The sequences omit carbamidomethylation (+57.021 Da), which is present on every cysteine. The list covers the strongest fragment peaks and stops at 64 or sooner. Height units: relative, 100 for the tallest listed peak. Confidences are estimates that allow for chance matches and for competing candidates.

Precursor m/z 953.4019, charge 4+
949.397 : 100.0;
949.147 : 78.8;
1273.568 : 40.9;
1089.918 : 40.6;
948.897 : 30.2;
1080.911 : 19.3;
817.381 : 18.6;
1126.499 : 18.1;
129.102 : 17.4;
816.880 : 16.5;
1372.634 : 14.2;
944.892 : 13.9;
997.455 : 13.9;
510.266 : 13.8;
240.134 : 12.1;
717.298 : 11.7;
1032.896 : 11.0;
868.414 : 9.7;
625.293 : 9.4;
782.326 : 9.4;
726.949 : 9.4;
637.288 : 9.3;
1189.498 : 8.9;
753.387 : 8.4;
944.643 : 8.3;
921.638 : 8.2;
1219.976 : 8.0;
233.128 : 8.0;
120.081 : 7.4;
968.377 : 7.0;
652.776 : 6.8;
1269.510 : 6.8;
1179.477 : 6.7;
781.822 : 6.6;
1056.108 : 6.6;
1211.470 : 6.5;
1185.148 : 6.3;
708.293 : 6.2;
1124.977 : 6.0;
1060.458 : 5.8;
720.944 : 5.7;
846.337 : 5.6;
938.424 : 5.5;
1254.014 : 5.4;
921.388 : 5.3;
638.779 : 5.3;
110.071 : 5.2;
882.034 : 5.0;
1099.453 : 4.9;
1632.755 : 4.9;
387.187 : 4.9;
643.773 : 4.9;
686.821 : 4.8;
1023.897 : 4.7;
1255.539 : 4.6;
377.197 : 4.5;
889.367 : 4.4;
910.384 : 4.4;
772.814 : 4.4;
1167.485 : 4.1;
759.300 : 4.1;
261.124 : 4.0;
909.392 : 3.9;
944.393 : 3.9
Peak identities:
510.266  y4
625.293  y5
753.387  y6
377.197  y6²⁺
868.414  y7
997.455  y8
1126.499  y9
1273.568  y10
637.288  y10²⁺
1372.634  y11
686.821  y11²⁺
1632.755  y13
816.880  y13²⁺
938.424  y15²⁺
1060.458  y17²⁺
1124.977  y18²⁺
1189.498  y19²⁺
1254.014  y20²⁺
882.034  y21³⁺
1056.108  y25³⁺
1185.148  y28³⁺
387.187  b3
782.326  b6
910.384  b7
1167.485  b9
652.776  b10²⁺
717.298  b11²⁺
781.822  b12²⁺
846.337  b13²⁺
968.377  b15²⁺
1032.896  b16²⁺
1089.918  b17²⁺
726.949  b17³⁺
759.300  b18³⁺
1219.976  b19²⁺
1269.510  b20²⁺
240.134  b2-H2O
643.773  b10-H2O²⁺
708.293  b11-H2O²⁺
772.814  b12-H2O²⁺
1023.897  b16-H2O²⁺
1080.911  b17-H2O²⁺
1211.470  b19-NH3²⁺
948.897  precursor-H2O⁴⁺
949.147  precursor-NH3⁴⁺
233.128  internal PY-CO
261.124  internal PY
110.071  imm. H
120.081  imm. F
817.381  y13²⁺ iso1
949.397  precursor-NH3⁴⁺ iso1
Candidate: EKEEEHQEQHEEEEDENPYVFEEDKDFSTR
Match probability: 95%
Explained intensity: 88% | Bond coverage: 22 of 29 | Stretches of unproven order: E1-K2, E8-Q9, E14-D15, F27-R30

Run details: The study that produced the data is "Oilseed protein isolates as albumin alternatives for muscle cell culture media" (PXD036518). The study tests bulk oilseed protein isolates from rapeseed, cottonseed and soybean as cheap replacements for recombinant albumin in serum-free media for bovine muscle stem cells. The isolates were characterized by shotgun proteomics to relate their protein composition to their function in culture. Sample conditions: organism: Glycine max; material: soybean protein isolate; extract: alkaline extraction, acid precipitation, soluble at pH 7.2, ultrafiltration 3 kDa. Protease used: trypsin. Data were collected with HCD fragmentation on Orbitrap Exploris 480.